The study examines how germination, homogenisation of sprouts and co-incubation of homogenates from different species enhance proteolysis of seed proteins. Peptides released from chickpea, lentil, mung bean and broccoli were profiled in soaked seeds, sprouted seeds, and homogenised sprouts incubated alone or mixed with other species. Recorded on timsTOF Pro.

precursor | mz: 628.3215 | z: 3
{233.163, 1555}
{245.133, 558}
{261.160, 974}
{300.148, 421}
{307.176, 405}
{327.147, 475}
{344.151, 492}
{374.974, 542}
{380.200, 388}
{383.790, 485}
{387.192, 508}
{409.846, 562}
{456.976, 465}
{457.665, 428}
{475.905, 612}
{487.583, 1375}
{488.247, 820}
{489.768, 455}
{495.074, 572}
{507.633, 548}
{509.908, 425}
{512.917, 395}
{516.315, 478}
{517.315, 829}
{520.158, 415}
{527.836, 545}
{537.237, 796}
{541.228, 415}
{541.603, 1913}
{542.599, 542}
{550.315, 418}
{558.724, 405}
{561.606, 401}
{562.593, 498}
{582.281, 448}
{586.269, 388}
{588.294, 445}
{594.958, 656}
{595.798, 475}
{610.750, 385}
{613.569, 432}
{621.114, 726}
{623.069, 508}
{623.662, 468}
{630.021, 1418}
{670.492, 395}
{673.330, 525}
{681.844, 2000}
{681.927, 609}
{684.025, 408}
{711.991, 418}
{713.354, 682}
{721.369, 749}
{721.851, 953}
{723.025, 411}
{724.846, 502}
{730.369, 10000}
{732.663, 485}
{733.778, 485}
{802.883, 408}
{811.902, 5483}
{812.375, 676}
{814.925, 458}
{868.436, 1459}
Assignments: 516.315 (y4) | 595.798 (y10(2+)) | 681.844 (y12(2+) +AT) | 730.369 (y13(2+) +P) | 811.902 (y14(2+) +Y) | 541.603 (y14(3+)) | 868.436 (y15(2+) +L) | 261.160 (b2 +FL) | 673.330 (y12-NH3(2+)) | 721.369 (y13-H2O(2+)) | 721.851 (y13-NH3(2+)) | 233.163 (a2)
Peptide call: FLYPATTGRNMDEVLR, probability 90%
PTMs: none; Mass error: +1.0 ppm; Peptide ends: one end was not made by the enzyme